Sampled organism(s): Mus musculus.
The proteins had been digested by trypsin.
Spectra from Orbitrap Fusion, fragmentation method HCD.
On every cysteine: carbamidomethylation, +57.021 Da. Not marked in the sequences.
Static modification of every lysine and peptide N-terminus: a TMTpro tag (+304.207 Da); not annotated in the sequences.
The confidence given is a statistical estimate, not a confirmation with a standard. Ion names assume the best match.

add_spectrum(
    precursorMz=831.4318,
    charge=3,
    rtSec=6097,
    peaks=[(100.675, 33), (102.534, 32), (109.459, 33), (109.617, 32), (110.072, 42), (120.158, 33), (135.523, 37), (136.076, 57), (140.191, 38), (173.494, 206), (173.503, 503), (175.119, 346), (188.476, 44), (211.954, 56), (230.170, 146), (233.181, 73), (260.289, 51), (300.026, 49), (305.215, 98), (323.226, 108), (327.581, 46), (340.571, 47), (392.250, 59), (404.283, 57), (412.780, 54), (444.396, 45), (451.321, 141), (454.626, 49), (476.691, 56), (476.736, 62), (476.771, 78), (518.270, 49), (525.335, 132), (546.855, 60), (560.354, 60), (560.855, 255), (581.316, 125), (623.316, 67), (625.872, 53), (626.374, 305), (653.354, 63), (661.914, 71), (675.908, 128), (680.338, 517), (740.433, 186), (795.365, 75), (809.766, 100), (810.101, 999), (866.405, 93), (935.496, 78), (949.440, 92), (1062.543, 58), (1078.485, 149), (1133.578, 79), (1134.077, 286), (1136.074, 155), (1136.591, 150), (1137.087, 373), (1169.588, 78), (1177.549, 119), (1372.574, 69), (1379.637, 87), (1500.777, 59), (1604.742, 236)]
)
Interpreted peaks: y1 (175.119), y5 (623.316), y6 (680.338), y7 (795.365), y8 (866.405), b1 (392.250), b2++ (412.780), b5++ (525.335), b6++ (560.855), b7++ (626.374), b8++ (675.908), b9++ (740.433), b13++ (935.496), y9-CH4SO (949.440), y10-CH4SO (1078.485), y11-CH4SO (1177.549), y13-CH4SO (1379.637), y16-CH4SO (1604.742), p-CH4SO+++ (810.101), immonium Y (136.076), tag ion (305.215)
Putative peptide: SKPGAAMVEM(+15.99)ADGYAVDR
Posterior probability: 99%
PTMs: oxidation on M10; Mass error: +1.6 ppm; Explained intensity: 51%; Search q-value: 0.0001; Protein: Heterogeneous nuclear ribonucleoprotein L (Hnrnpl, Q8R081); Observed mass: 2491.274 Da